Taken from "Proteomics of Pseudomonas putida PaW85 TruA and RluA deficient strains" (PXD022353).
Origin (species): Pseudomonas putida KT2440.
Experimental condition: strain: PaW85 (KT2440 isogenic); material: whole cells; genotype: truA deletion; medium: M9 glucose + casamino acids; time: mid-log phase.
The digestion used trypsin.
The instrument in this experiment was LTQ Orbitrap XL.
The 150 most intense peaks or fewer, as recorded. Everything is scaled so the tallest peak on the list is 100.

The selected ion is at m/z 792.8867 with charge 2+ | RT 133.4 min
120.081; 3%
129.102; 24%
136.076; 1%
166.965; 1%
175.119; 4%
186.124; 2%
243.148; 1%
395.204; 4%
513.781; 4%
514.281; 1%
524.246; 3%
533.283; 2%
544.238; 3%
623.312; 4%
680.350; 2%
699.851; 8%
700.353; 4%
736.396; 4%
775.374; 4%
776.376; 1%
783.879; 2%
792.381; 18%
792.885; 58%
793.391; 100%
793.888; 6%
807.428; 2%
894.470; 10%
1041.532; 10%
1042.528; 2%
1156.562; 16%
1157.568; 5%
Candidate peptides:
  GEGGKDFSAIVEGYR (99%)
Molecular formula: C69H105N19O24
Calculated mass: 1583.7580 Da
Mass error: +0.5 ppm
Bonds covered: 10 of 14
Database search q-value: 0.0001
Source protein: 3-hydroxyisobutyrate dehydrogenase (mmsB, Q88E02)
Position in protein: 278-292
Species: Pseudomonas putida
Measured neutral mass: 1583.759 Da
Residues whose order the peaks leave open: G1-E2, G3-K5, G13-Y14
Matched peaks: 120.081 Imm-F, 136.076 Imm-Y, 175.119 y1, 186.124 internal-GK, 395.204 y3, 524.246 y4, 544.238 b6, 623.312 y5, 699.851 y13++, 700.353 y13++ 13C, 736.396 y6, 783.879 parent-H2O++, 792.885 parent++, 793.391 parent++ 13C, 793.888 parent++ 13C2, 807.428 y7, 894.470 y8, 1041.532 y9, 1042.528 y9 13C, 1156.562 y10, 1157.568 y10 13C